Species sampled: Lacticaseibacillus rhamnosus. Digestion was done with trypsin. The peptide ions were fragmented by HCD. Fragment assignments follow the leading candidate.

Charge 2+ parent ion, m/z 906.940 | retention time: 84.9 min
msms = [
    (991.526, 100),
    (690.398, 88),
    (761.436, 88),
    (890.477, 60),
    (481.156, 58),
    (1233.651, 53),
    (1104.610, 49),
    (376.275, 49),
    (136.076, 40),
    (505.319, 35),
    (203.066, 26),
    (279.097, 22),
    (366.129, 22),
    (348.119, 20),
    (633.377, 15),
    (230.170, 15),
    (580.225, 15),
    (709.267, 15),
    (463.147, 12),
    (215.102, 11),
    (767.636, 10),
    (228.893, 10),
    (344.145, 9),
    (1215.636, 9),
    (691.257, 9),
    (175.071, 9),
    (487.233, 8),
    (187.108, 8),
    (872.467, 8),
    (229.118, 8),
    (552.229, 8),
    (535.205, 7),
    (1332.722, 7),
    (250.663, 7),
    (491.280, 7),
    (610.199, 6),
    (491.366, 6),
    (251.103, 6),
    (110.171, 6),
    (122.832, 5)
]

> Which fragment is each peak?
Y immonium at 136.076; a2+ at 175.071; internal DV-CO at 187.108; b2+ at 203.066; internal DV at 215.102; internal VE at 229.118; intact tag at 230.170; internal SY at 251.103; internal YD at 279.097; internal DVE at 344.145; b3-H2O+ at 348.119; b3+ at 366.129; y1+ at 376.275; b4-H2O+ at 463.147; b4+ at 481.156; y2+ at 505.319; a5+ at 552.229; b5+ at 580.225; y3+ at 633.377; y4+ at 690.398; b6-H2O+ at 691.257; b6+ at 709.267; y5+ at 761.436; y6-H2O+ at 872.467; y6+ at 890.477; y7+ at 991.526; y8+ at 1104.610; y9-H2O+ at 1215.636; y9+ at 1233.651; y10+ at 1332.722

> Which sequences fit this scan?
DSYDVELTEAGQEK[+229.1629], probability 0.99

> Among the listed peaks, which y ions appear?
y1, y2, y3, y4, y5, y6, y7, y8, y9 and y10.

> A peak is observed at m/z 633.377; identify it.
The peak at m/z 633.377 is the ion y3+, which here means the last 3 residues (QEK), charge 1+.

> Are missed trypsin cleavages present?
No site was missed.

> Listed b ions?
b2, b3, b4, b5 and b6.